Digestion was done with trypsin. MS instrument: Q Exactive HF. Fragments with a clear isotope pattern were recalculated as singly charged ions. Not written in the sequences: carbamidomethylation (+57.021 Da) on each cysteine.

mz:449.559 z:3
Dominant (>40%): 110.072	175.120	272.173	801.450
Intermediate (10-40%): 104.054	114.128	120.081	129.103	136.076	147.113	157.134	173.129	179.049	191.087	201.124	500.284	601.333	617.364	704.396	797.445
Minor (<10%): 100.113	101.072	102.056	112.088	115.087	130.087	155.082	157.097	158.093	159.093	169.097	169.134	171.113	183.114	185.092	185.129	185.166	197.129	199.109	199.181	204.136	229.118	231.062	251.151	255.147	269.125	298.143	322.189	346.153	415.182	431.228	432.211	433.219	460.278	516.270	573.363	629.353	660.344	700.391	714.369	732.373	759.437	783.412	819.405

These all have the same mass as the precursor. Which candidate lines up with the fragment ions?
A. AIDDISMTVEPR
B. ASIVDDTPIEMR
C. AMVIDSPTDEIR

It is A, AIDDISMTVEPR.

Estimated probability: 99%
Peaks accounted for: 175.120 -> y(1), 272.173 -> y(2), 157.134 -> a(2), 601.333 -> y(5), 104.054 -> M immonium, 500.284 -> y(4), 255.147 -> y(2)-NH3, 415.182 -> b(4), 158.093 -> y(1)-NH3, 185.129 -> b(2), 819.405 -> y(7), 732.373 -> y(6), 112.088 -> R-NH3 immonium, 102.056 -> E immonium, 714.369 -> y(6)-H2O